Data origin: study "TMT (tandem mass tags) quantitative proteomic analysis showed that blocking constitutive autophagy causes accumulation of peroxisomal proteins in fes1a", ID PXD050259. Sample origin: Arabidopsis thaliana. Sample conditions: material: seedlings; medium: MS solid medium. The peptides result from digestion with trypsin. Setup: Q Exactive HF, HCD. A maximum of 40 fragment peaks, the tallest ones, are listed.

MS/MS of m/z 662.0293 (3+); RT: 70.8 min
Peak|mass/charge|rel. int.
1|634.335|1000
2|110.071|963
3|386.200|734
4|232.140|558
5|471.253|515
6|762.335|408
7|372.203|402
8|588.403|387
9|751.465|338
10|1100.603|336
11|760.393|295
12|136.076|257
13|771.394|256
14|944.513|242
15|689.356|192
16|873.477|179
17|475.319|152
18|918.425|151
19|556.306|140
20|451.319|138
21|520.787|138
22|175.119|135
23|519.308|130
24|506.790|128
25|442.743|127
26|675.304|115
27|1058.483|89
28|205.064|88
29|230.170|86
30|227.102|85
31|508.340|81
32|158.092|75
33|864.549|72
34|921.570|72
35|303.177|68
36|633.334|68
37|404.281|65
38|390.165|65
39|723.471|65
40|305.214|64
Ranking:
1) (tmtpro)-VDDHIGVAIAGLTADGR (99%)
Theoretical neutral mass: 1983.0710 Da
Precursor error: -2.5 ppm
Intensity explained: 65%
Backbone bonds with an ion: 12 of 16
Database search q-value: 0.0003
Order not shown by the fragments: G11-D15
Fragment annotation: 175.12 -> y1 +R | 232.14 -> y2 +G | 689.36 -> y7 | 760.39 -> y8 +A | 873.48 -> y9 +I | 944.51 -> y10 +A | 1100.60 -> y12 +GV | 404.28 -> b1 +(tmtpro)-V | 519.31 -> b2 +D | 634.34 -> b3 +D | 771.39 -> b4 +H | 386.20 -> b4 2+ | 442.74 -> b5 2+ +I | 471.25 -> b6 2+ +G | 520.79 -> b7 2+ +V | 556.31 -> b8 2+ +A | 158.09 -> y1-NH3 | 110.07 -> H immonium | 305.21 -> whole tag
Apparently also in the isolation window: (tmtpro)-GLLYLGM(ox)GVSGGEEGAR (3+, m/z 662.68): 303.18 -> y3 | 475.32 -> b2 | 588.40 -> b3 | 675.30 -> y7 | 751.47 -> b4 | 762.34 -> y8 | 864.55 -> b5 | 918.43 -> y10 | 921.57 -> b6